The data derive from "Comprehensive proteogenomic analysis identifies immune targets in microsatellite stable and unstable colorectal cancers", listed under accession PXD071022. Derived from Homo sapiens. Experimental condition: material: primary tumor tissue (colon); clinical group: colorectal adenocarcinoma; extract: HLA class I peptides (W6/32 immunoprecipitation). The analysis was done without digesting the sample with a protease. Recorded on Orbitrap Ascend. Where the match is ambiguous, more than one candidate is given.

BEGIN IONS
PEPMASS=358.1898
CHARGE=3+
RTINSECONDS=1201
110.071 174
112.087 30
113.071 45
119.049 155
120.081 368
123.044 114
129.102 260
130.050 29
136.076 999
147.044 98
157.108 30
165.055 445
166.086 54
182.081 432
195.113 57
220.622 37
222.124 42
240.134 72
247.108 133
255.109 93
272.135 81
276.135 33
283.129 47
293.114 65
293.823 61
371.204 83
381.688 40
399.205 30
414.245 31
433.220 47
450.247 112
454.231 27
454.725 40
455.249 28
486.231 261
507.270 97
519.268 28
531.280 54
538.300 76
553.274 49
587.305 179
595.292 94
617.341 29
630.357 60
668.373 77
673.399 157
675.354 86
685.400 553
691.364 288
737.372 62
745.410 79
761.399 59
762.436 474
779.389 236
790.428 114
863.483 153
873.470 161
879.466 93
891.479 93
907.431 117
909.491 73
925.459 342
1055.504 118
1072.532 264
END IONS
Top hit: (-17.03)-QKTGHRVTY (very strong, 99%)
Molecular formula: C47H73N15O14
Mass error: +1.3 ppm
Share of listed intensity explained: 36%
Bond coverage: 6 of 8
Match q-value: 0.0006
Protein's organism: Homo sapiens
Precursor neutral mass: 1071.548 Da
Order not shown by the fragments: Q1-K2, T3-G4
Fragment ions:
| m/z | ion |
|---|---|
| 110.071 | imm. H |
| 112.087 | imm. R-NH3 |
| 136.076 | imm. Y |
| 182.081 | y_1 |
| 222.124 | b_2-H2O |
| 240.134 | b_2 |
| 283.129 | y_2 |
| 538.300 | y_4 |
| 675.354 | y_5 |
| 691.364 | b_6 |
| 762.436 | a_7 |
| 790.428 | b_7 |
| 863.483 | a_8 |
| 873.470 | b_8-H2O |
| 891.479 | b_8 |
Looks chimeric with: DRVDHRQF/3 at m/z 358.18, with y_1 166.086, b_2 272.135, b_3 371.204, y_3 450.247, b_4 486.231, y_4 587.305, b_6 779.389